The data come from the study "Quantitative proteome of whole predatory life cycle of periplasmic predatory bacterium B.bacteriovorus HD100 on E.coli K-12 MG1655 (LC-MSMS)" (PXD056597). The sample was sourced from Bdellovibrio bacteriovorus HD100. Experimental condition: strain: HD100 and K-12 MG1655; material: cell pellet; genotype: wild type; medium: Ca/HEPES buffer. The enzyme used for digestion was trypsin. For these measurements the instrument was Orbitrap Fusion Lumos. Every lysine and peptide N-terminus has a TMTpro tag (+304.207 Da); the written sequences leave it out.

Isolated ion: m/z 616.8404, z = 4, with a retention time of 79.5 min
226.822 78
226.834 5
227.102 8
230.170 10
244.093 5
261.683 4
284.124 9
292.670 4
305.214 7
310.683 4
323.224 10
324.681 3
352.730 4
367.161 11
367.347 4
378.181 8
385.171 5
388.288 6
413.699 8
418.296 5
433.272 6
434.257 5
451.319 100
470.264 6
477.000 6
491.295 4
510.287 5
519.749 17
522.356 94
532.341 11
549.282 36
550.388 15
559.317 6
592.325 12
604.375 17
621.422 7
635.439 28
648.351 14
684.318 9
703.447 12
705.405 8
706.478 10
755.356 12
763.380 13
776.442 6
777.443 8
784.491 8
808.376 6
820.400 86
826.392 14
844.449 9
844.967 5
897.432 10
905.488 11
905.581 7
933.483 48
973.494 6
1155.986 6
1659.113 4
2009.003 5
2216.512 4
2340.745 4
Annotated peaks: 451.319 (y1 +K); 522.356 (y2 +A); 261.683 (y2^2+); 635.439 (y3 +L); 706.478 (y4 +A); 905.581 (y7 +GAA); 434.257 (b1 +E); 549.282 (b2 +D); 648.351 (b3 +V); 763.380 (b4 +D); 820.400 (b5 +G); 933.483 (b6 +L); 905.488 (a6); 227.102 (int(PE)); 284.124 (int(PEG)); 385.171 (int(PEGT)); 305.214 (whole tag)
Best match: EDVDGLPEGTLEGAAALAK 0.99
Modifications: only the fixed ones
Chemical formula: C95[13C]14H180N22[15N]4O37
Calculated monoisotopic mass: 2463.3354 Da
Error: -1.2 ppm
Share of listed intensity explained: 54%
Bond coverage: 11 of 18
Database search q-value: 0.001
Protein: Peptidyl-dipeptidase (dcp, Q6MII6)
Residues: 191-209
Taxon: Bdellovibrio bacteriovorus
Observed mass: 2463.332 Da
Residues whose order the peaks leave open: P7-E12, G13-A15
Further peaks fit a co-eluting peptide: TDALAVEGLDAAIER (3+, m/z 616.67): 559.317 (y5); 592.325 (b3); 705.405 (b4); 776.442 (b5); 844.449 (y8); 973.494 (y9)